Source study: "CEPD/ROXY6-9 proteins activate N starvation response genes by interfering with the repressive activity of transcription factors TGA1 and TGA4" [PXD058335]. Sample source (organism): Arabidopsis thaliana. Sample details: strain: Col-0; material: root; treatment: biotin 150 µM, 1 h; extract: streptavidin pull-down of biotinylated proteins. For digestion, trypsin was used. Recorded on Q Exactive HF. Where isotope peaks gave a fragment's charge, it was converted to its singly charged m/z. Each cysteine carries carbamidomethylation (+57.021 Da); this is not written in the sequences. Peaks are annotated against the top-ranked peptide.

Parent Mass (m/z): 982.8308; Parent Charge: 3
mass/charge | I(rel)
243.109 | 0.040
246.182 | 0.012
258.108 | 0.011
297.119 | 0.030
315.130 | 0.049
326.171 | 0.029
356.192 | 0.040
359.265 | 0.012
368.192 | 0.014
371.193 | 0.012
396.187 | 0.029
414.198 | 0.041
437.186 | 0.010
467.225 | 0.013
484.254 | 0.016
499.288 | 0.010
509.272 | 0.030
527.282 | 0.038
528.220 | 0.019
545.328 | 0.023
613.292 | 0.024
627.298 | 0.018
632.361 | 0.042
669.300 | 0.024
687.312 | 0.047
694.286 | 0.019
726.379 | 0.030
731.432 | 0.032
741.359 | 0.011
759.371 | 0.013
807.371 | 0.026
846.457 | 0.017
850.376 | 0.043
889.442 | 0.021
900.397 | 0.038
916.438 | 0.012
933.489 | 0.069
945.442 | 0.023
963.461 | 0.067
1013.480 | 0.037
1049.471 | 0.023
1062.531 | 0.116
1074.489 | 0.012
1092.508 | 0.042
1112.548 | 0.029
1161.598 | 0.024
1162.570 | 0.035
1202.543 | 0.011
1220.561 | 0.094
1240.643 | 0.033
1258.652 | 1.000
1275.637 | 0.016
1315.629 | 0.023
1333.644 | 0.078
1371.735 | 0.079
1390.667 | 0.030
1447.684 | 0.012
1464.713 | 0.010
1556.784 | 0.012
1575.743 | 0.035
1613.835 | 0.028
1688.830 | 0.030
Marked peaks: {"internal GGQ": 243.109, "y2": 246.182, "internal EQ": 258.108, "b3-H2O": 297.119, "b3": 315.130, "internal PVE": 326.171, "internal QLGG": 356.192, "y3": 359.265, "internal IEQ": 371.193, "b4-H2O": 396.187, "b4": 414.198, "internal LCY": 437.186, "a5": 499.288, "b5-H2O": 509.272, "b5": 527.282, "y5": 545.328, "internal PVESDV": 627.298, "y6": 632.361, "b6-H2O": 669.300, "b6": 687.312, "y7": 731.432, "y8": 846.457, "b7": 850.376, "y9": 933.489, "b8-H2O": 945.442, "b8": 963.461, "y10": 1062.531, "b9-H2O": 1074.489, "b9": 1092.508, "y11": 1161.598, "b10-H2O": 1202.543, "b10": 1220.561, "y12-H2O": 1240.643, "y12": 1258.652, "b11-H2O": 1315.629, "b11": 1333.644, "y13": 1371.735, "b12": 1390.667, "b13": 1447.684, "b14": 1575.743, "y16": 1613.835, "b15": 1688.830}
Candidate peptides: {"EGQVLCYIEQLGGQIPVESDVSGEIVK": "secure"}
PTMs: only the fixed ones | Calculated mass: 2945.4692 Da | Matched intensity: 85% | Bond coverage: 22 of 26 | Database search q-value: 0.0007 | Neutral mass: 2945.471 Da | Residues the ladder does not order: E1-Q3, G23-E24, V26-K27